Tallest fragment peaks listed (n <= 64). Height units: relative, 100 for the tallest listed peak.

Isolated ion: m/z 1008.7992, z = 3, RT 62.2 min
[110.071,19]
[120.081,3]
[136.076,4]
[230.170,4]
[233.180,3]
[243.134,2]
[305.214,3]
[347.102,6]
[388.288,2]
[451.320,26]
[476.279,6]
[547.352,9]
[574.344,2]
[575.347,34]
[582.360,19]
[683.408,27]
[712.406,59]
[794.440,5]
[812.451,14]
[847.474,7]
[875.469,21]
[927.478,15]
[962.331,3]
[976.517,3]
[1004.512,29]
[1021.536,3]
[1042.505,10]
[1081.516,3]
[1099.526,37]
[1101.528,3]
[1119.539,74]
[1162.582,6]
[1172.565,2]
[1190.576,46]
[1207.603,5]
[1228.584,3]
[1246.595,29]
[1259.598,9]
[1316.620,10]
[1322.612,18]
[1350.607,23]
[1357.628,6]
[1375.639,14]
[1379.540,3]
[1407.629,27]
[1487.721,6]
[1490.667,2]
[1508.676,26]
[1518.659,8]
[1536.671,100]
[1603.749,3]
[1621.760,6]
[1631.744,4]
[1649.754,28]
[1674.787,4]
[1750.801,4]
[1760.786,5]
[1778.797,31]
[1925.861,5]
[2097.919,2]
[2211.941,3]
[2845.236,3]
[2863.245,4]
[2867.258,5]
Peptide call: [TMTpro]-GGGVHYEDAC[Carbamidomethyl]GELEFGDDETMK[TMTpro] 0.99
Modifications: a TMTpro tag on the N-terminus, carbamidomethylation on C10 and a TMTpro tag on K22
Elemental formula: C116[13C]14H196N28[15N]4O46S2
Theoretical neutral mass: 3023.3774 Da
Intensity explained: 92%
Backbone bonds with an ion: 19 of 21
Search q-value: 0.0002
Organism: Rattus norvegicus
Interpreted peaks: 451.320: y1, 582.360: y2, 683.408: y3, 812.451: y4, 927.478: y5, 1042.505: y6, 1099.526: y7, 1246.595: y8, 1375.639: y9, 1674.787: y12, 476.279: b3, 575.347: b4, 712.406: b5, 875.469: b6, 1004.512: b7, 1119.539: b8, 1190.576: b9, 1350.607: b10, 1407.629: b11, 1536.671: b12, 1649.754: b13, 1778.797: b14, 1925.861: b15, 2097.919: b17, 794.440: y4-H2O, 1081.516: y7-H2O, 1228.584: y8-H2O, 1357.628: y9-H2O, 1101.528: b8-H2O, 1172.565: b9-H2O, 1518.659: b12-H2O, 1631.744: b13-H2O, 1760.786: b14-H2O, 547.352: a4, 847.474: a6, 976.517: a7, 1162.582: a9, 1322.612: a10, 1508.676: a12, 1621.760: a13, 1750.801: a14, 243.134: int. EL, 347.102: int. DAC[Carbamidomethyl], 110.071: H immonium, 120.081: F immonium, 136.076: Y immonium, 305.214: cleaved tag

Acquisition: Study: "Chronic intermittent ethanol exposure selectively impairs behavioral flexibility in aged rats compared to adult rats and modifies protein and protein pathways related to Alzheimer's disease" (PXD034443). Sample: Rattus norvegicus. Sample details: material: hippocampus; time: aged (70 weeks old at start); tmt mix: ethanol gavage and water gavage rats; fraction: 7. Digestion: trypsin. MS/MS acquired on Q Exactive HF.